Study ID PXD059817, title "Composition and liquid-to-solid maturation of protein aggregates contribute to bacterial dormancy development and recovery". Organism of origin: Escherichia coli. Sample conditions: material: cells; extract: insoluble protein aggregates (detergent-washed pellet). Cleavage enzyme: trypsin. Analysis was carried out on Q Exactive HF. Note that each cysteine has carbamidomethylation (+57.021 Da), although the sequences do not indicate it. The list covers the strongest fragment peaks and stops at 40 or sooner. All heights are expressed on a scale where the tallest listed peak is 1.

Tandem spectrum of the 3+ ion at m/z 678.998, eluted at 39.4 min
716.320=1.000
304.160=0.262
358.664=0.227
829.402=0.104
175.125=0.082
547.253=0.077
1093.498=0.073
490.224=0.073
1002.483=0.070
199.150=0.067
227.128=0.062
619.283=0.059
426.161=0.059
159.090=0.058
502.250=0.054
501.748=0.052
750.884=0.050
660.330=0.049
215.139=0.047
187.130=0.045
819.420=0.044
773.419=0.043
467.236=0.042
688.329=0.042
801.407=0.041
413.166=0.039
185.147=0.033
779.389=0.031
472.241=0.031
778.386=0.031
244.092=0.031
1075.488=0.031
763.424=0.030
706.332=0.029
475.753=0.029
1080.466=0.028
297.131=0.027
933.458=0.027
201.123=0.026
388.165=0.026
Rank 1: LTEQFSINCLIPEADER
Posterior probability: 99%
Alternatives: none
Mods: only the fixed ones | Elemental formula: C87H139N23O31S | Share of listed intensity explained: 66% | Bonds covered: 10 of 16 | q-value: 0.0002 | Protein match: L-aspartate/glutamate-specific racemase (ygeA, A0A0H3JGH6) | Taxon: Escherichia coli | Neutral mass: 2033.972 Da
Peak annotations:
- 201.123: int SI
- 215.139: b2
- 304.160: y2
- 358.664: y6++
- 388.165: int INC
- 413.166: int PEAD
- 472.241: b4
- 490.224: y4
- 688.329: b6-H2O
- 706.332: b6
- 716.320: y6
- 801.407: b7-H2O
- 819.420: b7
- 829.402: y7
- 933.458: b8
- 1075.488: b9-H2O
- 1093.498: b9